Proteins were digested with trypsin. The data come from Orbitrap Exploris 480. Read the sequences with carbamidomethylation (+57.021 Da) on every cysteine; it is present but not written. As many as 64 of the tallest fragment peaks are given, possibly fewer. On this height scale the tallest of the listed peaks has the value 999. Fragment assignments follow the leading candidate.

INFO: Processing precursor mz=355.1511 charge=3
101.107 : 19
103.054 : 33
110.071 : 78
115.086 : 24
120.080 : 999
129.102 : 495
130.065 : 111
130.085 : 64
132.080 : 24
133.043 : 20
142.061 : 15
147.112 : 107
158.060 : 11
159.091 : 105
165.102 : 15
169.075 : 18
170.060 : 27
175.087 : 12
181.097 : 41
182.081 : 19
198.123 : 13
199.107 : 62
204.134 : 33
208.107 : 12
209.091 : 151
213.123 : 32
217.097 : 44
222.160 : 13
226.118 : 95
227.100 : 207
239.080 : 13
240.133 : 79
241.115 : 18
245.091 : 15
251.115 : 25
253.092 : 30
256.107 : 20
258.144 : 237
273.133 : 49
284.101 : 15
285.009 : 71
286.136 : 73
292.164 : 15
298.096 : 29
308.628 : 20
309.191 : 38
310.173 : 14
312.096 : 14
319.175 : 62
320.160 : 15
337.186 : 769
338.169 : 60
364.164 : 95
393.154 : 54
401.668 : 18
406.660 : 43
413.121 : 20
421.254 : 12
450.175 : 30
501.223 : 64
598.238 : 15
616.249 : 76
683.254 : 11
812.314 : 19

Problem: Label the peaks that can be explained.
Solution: imm. K 101.11, imm. H 110.07, imm. F 120.08, y1-H2O 129.10, y1-NH3 130.09, imm. C(cam) 133.04, y1 147.11, imm. W 159.09, y2 204.13, b2-NH3 245.09, y4^2 251.12, y5^2 308.63, y3 364.16, y6-NH3^2 393.15, y6^2 401.67, internal DHC 413.12, y4 501.22, y5-H2O 598.24, y5 616.25, b5-NH3 683.25

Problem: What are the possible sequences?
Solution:
  FNWDHCGK: 0.99

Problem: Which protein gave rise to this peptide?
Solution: Folate receptor beta (FOLR2, P14207), residues 78 to 85 (other genes whose proteins hold it: 1).